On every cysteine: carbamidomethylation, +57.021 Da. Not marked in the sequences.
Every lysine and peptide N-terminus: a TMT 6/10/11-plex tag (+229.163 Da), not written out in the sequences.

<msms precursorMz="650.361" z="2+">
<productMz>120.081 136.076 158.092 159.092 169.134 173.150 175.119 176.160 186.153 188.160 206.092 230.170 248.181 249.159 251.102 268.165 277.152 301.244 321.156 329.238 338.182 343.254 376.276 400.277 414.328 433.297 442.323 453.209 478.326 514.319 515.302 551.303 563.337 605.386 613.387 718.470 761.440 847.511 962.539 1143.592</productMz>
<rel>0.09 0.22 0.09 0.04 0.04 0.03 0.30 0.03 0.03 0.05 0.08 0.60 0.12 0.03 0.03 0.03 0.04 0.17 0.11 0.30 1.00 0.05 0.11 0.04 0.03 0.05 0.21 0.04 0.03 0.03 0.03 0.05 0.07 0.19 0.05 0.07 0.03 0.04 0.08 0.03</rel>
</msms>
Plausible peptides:
1. VIYLEN(deam)YR - confident
Chemical formula: C58[13C]4H95N12[15N]O17 | Theoretical neutral mass: 1298.7073 Da | Share of listed intensity explained: 74% | Bonds covered: 7 of 7 | Order not shown by the fragments: none
Peak identities: {"136.076": "Imm-Y", "158.092": "y1-NH3", "175.119": "y1", "230.170": "intact tag", "301.244": "a1", "321.156": "y2-NH3", "329.238": "b1", "338.182": "y2", "414.328": "a2", "442.323": "b2", "453.209": "y3", "605.386": "b3", "718.470": "b4", "847.511": "b5", "962.539": "b6"}

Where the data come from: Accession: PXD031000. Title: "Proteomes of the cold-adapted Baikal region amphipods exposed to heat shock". Sample details: organism: Eulimnogammarus cyaneus; material: whole body; mixed conditions: heat shock (24.6 °C, 24 h), control 6 °C before and after exposition, pooled reference. Proteolysis was carried out with trypsin. Instrument of acquisition: Q Exactive. Processing: isotope clusters collapsed and converted to charge 1; other peaks left as measured.